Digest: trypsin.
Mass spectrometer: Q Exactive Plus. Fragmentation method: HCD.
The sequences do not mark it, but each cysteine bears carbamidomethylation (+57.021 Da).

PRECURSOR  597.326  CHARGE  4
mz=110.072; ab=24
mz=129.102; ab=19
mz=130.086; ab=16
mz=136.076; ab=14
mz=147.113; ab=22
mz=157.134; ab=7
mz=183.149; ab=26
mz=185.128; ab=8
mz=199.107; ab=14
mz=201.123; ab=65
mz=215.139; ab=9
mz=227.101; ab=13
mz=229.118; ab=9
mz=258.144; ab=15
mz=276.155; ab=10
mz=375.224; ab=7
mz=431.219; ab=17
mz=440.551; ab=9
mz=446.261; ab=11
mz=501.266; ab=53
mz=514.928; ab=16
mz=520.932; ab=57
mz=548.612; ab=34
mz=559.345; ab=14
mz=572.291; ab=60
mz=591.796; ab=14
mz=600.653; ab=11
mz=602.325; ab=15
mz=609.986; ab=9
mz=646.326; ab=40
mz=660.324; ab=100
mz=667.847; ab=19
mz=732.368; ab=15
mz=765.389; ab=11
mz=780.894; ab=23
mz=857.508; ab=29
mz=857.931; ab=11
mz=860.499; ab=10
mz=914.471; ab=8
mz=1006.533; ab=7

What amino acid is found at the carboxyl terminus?
Lysine [K].

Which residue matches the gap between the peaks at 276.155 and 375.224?
gap=99.069; residue=valine (V); residue mass=99.068

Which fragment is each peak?
147.113 y1+ +K, 276.155 y2+ +E, 375.224 y3+ +V, 446.261 y4+ +A, 559.345 y5+ +L, 857.508 y8+ +NAI, 591.796 b9++, 660.324 b10++ +H, 440.551 b10+++, 765.389 b12++ +PI, 548.612 b13+++ +N, 857.931 b14++ +A, 572.291 b14+++, 914.471 b15++ +I, 609.986 b15+++, 1006.533 b17++ +LA, 129.102 y1-H2O+, 130.086 y1-NH3+, 258.144 y2-H2O+, 157.134 internal AI-CO, 185.128 internal AI, 199.107 internal EP-CO, 201.123 internal VE-CO, 227.101 internal EP, 229.118 internal VE, 110.072 H immonium

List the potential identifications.
SREPLRPWCHPINAILAVEK (high, 99%)

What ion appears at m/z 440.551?
m/z 440.551 is assigned as b10+++, that is, the first 10 residues (SREPLRPWCH), charge 3+.

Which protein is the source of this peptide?
Lutropin subunit beta (LHB, P01229), residues 21 to 40.

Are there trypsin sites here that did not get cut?
The count is 1, after R2.

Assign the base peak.
m/z 660.324 is labelled b10++, which refers to the first 10 residues (SREPLRPWCH), charge 2+.